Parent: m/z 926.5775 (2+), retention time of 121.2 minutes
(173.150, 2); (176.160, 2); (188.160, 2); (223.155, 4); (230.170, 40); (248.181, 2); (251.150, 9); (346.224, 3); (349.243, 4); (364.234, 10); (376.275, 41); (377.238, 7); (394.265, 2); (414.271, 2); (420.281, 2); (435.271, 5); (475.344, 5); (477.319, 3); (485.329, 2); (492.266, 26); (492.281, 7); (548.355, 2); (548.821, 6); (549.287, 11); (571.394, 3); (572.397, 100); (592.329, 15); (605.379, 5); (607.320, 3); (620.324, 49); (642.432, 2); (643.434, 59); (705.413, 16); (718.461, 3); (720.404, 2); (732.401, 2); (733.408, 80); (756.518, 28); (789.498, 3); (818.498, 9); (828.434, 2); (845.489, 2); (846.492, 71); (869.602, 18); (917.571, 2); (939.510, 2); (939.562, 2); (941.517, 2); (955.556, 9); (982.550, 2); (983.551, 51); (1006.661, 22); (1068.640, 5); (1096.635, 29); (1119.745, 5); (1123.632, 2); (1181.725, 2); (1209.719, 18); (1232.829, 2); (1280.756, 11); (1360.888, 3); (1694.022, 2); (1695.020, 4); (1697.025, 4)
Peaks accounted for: 376.275 (y1) | 475.344 (y2) | 572.397 (y3) | 643.434 (y4) | 756.518 (y5) | 869.602 (y6) | 1006.661 (y7) | 1119.745 (y8) | 1232.829 (y9) | 1360.888 (y11) | 377.238 (b1) | 492.266 (b2) | 549.287 (b3) | 620.324 (b4) | 733.408 (b5) | 846.492 (b6) | 983.551 (b7) | 492.281 (b7++) | 1096.635 (b8) | 548.821 (b8++) | 1209.719 (b9) | 1280.756 (b10) | 349.243 (a1) | 592.329 (a4) | 705.413 (a5) | 818.498 (a6) | 955.556 (a7) | 1068.640 (a8) | 1181.725 (a9) | 917.571 (p-H2O++) | 223.155 (int(IH-CO)) | 251.150 (int(IH)) | 364.234 (int(LIH)) | 435.271 (int(ALIH)) | 477.319 (int(LIHL)) | 230.170 (whole tag)
Plausible peptides:
#1 [TMT6plex]-FDGALIHLIAPVK[TMT6plex]: 99%
PTMs: a TMT 6/10/11-plex tag on the N-terminus and a TMT 6/10/11-plex tag on K13; Elemental formula: C83[13C]8H148N18[15N]2O20; Mass error: +0.9 ppm; Intensity explained: 92%; Observed mass: 1851.140 Da; Order taken from the database: none

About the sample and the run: The biological source of the sample is Drosophila melanogaster. The study asks how the skeletal muscle proteome of Drosophila changes with age, as part of work on the ubiquitin-conjugating enzyme UBE2D/eff in proteostasis. Thoraces from young (1-week) and old (8-week) male w1118 flies (5 biological replicates each) were TMT-labelled, pooled and fractionated, so every run holds all samples. The protease here was trypsin. Fragmentation: HCD; instrument: Orbitrap Fusion.